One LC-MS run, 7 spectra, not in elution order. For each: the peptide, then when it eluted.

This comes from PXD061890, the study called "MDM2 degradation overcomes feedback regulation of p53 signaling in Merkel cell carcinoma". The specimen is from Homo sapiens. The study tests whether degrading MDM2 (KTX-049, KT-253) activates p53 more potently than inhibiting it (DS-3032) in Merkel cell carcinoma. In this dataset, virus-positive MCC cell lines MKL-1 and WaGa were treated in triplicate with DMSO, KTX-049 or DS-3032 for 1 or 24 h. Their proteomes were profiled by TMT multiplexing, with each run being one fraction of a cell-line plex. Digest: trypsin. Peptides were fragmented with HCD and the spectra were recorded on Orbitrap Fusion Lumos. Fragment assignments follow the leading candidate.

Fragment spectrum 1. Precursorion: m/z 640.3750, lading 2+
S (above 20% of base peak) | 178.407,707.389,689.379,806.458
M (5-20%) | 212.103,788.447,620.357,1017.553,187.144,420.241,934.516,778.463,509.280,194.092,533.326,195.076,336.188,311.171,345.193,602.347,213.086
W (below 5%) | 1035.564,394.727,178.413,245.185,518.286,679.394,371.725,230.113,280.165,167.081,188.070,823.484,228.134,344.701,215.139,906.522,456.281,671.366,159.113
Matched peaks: 187.144 is int(TL-CO) | 212.103 is int(QT-H2O) | 215.139 is int(TL) | 228.134 is int(VQ) | 230.113 is int(QT) | 245.185 is y(2) | 420.241 is b(1) | 456.281 is y(4)-H2O | 533.326 is b(2) | 602.347 is b(3)-H2O | 620.357 is b(3) | 679.394 is a(4) | 689.379 is b(4)-H2O | 707.389 is b(4) | 778.463 is a(5) | 788.447 is b(5)-H2O | 806.458 is b(5) | 906.522 is a(6) | 934.516 is b(6) | 1017.553 is b(7)-H2O | 1035.564 is b(7)
Peptide: [+304.2071]-DLSSVQTLL
ID confidence: 99%
Alternatives: nothing close
Retention time: 64.0 min

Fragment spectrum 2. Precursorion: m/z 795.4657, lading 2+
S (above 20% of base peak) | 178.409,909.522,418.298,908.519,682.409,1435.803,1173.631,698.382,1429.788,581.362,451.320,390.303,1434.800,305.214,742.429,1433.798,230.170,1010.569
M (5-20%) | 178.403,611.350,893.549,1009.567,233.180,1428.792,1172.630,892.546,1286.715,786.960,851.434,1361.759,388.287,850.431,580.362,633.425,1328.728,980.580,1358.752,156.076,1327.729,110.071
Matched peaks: 305.214 is whole tag | 390.303 is a(1) | 418.298 is b(1) | 451.320 is y(1) | 581.362 is b(2) | 611.350 is y(2) | 682.409 is b(3) | 698.382 is y(3) | 892.546 is b(5) | 908.519 is y(5) | 909.522 is y(5) 13C | 1009.567 is y(6) | 1172.630 is y(7)
Peptide: [+304.2071]-IYTPISC[+57.0215]K[+304.2071]
ID confidence: 99%
Alternatives: nothing close
Retention time: 33.2 min

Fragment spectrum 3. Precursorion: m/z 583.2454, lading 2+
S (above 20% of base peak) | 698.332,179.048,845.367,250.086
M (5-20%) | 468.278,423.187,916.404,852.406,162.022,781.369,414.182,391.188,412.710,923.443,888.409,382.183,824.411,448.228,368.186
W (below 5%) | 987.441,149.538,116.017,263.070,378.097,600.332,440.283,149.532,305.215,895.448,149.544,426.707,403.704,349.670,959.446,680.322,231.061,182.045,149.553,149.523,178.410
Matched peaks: 179.048 is y(1) | 231.061 is int(DD) | 250.086 is y(2) | 263.070 is int(DM[+15.9949]) | 305.215 is whole tag | 378.097 is int(DDM[+15.9949]) | 440.283 is a(1) | 468.278 is b(1) | 680.322 is b(3)-H2O | 698.332 is b(3) | 781.369 is b(4)-CH4SO | 845.367 is b(4) | 852.406 is b(5)-CH4SO | 888.409 is a(5) | 916.404 is b(5) | 923.443 is b(6)-CH4SO | 959.446 is a(6) | 987.441 is b(6)
Peptide: [+304.2071]-YDDM[+15.9949]AAC[+57.0215]
ID confidence: 99%
Alternatives: nothing close
Retention time: 7.5 min

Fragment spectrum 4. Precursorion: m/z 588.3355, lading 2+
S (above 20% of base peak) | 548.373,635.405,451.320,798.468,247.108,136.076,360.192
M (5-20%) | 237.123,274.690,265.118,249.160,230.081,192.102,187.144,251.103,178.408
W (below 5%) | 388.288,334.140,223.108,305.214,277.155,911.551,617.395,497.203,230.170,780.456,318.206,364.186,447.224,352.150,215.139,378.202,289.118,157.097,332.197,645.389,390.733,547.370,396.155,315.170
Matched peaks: 136.076 is immonium Y | 187.144 is int(TI-CO) | 215.139 is int(TI) | 223.108 is int(YS-CO) | 237.123 is a(2) | 247.108 is b(2)-H2O | 249.160 is int(IY-CO) | 251.103 is int(YS) | 265.118 is b(2) | 277.155 is int(IY) | 305.214 is whole tag | 360.192 is b(3)-H2O | 364.186 is int(IYS) | 378.202 is b(3) | 390.733 is y(4)-H2O(2+) | 451.320 is y(1) | 548.373 is y(2) | 617.395 is y(3)-H2O | 635.405 is y(3) | 780.456 is y(4)-H2O | 798.468 is y(4) | 911.551 is y(5)
Peptide: YTIYSPK[+304.2071]
ID confidence: 99%
Alternatives: nothing close
Retention time: 13.5 min

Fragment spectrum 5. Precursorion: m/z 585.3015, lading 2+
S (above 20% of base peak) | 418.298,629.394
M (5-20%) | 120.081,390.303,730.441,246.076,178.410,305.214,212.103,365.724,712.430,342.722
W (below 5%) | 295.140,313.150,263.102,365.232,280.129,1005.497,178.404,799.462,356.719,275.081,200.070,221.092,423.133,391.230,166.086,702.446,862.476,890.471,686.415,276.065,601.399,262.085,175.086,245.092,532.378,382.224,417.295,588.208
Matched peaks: 120.081 is immonium F | 166.086 is y(1) | 212.103 is int(PN) | 262.085 is int(TC[+57.0215]) | 263.102 is y(2)-NH3 | 275.081 is int(C[+57.0215]N) | 280.129 is y(2) | 295.140 is int(PNT-H2O) | 305.214 is whole tag | 313.150 is int(PNT) | 390.303 is a(1) | 418.298 is b(1) | 423.133 is y(3)-NH3 | 601.399 is a(3) | 629.394 is b(3) | 702.446 is a(4) | 712.430 is b(4)-H2O | 730.441 is b(4) | 862.476 is a(5) | 890.471 is b(5)
Peptide: [+304.2071]-LPNTC[+57.0215]NF
ID confidence: 98%
Alternatives: nothing close
Retention time: 32.2 min

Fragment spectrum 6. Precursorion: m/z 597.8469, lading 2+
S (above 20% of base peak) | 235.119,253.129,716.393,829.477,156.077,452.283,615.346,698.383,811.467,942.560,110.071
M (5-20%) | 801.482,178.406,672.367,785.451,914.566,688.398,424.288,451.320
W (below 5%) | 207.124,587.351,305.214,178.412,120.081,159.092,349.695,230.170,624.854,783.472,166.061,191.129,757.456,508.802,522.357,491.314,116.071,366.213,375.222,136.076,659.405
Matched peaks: 110.071 is immonium H | 120.081 is immonium F | 136.076 is immonium Y | 156.077 is y(1) | 235.119 is y(2)-H2O | 253.129 is y(2) | 305.214 is whole tag | 366.213 is y(3) | 424.288 is a(1) | 452.283 is b(1) | 587.351 is a(2) | 615.346 is b(2) | 688.398 is a(3) | 698.383 is b(3)-H2O | 716.393 is b(3) | 801.482 is a(4) | 811.467 is b(4)-H2O | 829.477 is b(4) | 914.566 is a(5) | 942.560 is b(5)
Peptide: [+304.2071]-FYTLIPH
ID confidence: 99%
Alternatives: nothing close
Retention time: 57.9 min

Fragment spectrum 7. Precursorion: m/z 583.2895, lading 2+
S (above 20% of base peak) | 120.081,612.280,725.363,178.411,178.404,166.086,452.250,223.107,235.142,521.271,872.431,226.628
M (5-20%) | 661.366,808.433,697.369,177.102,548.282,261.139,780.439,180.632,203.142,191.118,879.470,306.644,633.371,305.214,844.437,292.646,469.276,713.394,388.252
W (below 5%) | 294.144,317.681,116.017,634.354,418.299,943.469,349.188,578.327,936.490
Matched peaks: 120.081 is immonium F | 166.086 is y(1) | 223.107 is y(2) | 294.144 is y(3) | 305.214 is whole tag | 452.250 is b(1) | 548.282 is b(2)-CH4SO | 612.280 is b(2) | 661.366 is b(3)-CH4SO | 697.369 is a(3) | 725.363 is b(3) | 808.433 is b(4)-CH4SO | 844.437 is a(4) | 872.431 is b(4) | 879.470 is b(5)-CH4SO | 936.490 is b(6)-CH4SO | 943.469 is b(5)
Peptide: [+304.2071]-M[+15.9949]C[+57.0215]LFAGF
ID confidence: 99%
Alternatives: nothing close
Retention time: 63.2 min